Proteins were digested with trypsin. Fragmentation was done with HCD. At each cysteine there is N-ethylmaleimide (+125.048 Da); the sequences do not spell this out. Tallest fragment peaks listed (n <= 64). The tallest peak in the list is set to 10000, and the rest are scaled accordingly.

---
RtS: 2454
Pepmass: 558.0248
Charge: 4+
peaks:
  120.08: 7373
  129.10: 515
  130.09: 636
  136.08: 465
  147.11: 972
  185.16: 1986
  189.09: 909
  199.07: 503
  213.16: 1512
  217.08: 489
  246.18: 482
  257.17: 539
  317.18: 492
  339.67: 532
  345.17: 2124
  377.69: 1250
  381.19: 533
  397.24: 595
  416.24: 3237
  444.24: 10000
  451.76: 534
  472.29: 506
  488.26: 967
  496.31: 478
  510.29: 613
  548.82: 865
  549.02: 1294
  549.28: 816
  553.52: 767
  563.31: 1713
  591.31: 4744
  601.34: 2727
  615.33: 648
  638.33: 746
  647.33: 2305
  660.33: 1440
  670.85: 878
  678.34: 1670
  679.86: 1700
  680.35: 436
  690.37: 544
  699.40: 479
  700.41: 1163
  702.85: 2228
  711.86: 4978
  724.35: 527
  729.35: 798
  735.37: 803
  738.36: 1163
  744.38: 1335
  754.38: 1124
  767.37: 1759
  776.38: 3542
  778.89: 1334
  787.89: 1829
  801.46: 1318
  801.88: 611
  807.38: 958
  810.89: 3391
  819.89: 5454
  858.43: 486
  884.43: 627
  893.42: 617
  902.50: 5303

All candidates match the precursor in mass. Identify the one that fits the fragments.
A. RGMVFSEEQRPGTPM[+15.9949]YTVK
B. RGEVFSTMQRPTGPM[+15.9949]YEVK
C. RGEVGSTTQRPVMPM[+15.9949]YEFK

Answer A: RGMVFSEEQRPGTPM[+15.9949]YTVK.

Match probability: 0.99
Peak annotations:
ion	m/z
y1 +K	147.11
y2 +V	246.18
y4 +YT	510.29
y6 +PM[+15.9949]	754.38
y6^2+	377.69
y11^2+	647.33
y12^2+ +E	711.86
y13^2+ +E	776.38
y14^2+ +S	819.89
y15^2+ +F	893.42
b3 +RGM	345.17
b4 +V	444.24
b5 +F	591.31
b6 +S	678.34
b6^2+	339.67
b7 +E	807.38
b13^2+	738.36
y1-H2O	129.10
y1-NH3	130.09
y11-CH4SO^2+	615.33
y11-H2O^2+	638.33
y12-CH4SO^2+	679.86
y12-H2O^2+	702.85
y13-CH4SO^2+	744.38
y13-H2O^2+	767.37
y14-CH4SO^2+	787.89
y14-H2O^2+	810.89
b6-H2O	660.33
b13-H2O^2+	729.35
a3	317.18
a4	416.24
a5	563.31
precursor-H2O^4+	553.52
int(SE-CO)	189.09
int(SE-H2O)	199.07
int(SE)	217.08
immonium F	120.08
immonium Y	136.08